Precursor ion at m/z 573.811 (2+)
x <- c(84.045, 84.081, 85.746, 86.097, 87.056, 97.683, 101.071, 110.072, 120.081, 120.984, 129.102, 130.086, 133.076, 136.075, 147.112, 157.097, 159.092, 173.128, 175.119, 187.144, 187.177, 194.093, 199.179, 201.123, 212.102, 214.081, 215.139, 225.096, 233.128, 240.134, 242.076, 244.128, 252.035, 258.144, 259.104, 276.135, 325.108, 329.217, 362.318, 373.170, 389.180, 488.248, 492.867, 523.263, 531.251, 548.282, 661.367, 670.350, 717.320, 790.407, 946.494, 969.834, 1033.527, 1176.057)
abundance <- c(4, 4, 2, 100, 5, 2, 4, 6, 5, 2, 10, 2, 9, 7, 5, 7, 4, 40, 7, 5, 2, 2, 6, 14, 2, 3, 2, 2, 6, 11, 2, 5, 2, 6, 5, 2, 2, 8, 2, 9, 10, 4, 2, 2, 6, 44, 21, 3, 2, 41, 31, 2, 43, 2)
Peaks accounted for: 86.097 (imm(L/I)), 548.282 (y4), 1033.527 (y9), 790.407 (y6), 173.128 (a2), 946.494 (y8), 661.367 (y5), 201.123 (b2), 240.134 (b3-H2O), 129.102 (int(GV-CO)), 373.170 (int(SGVE)), 175.119 (y1), 157.097 (int(GV)), 531.251 (y4-NH3), 258.144 (b3), 244.128 (int(SGV)), 120.081 (imm(F)), 84.045 (imm(E-H2O))
Assignment: ISGVEIPFER (almost certain, 99%)
Formula: C52H83N13O16; Theoretical neutral mass: 1145.6081 Da; Share of listed intensity explained: 75%; Cleavages seen: 7 of 9; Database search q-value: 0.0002; Protein match: GlcNAc-PI de-N-acetylase (SAMN05444388_11021, A0A1M5SIW9); Observed mass: 1145.607 Da; Residues whose order the peaks leave open: P7-E9

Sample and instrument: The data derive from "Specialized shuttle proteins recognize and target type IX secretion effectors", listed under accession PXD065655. The sample was obtained from Flavobacterium johnsoniae. The sample: strain: CJ1827 (streptomycin-resistant derivative of ATCC 17061); material: cell lysate; medium: Casitone Yeast Extract (CYE); extract: anti-GFP co-immunoprecipitation after DSSO cross-linking. Cleaved with trypsin. Acquisition instrument: Q Exactive Plus. The software merged each recognised isotope cluster into one peak at charge 1.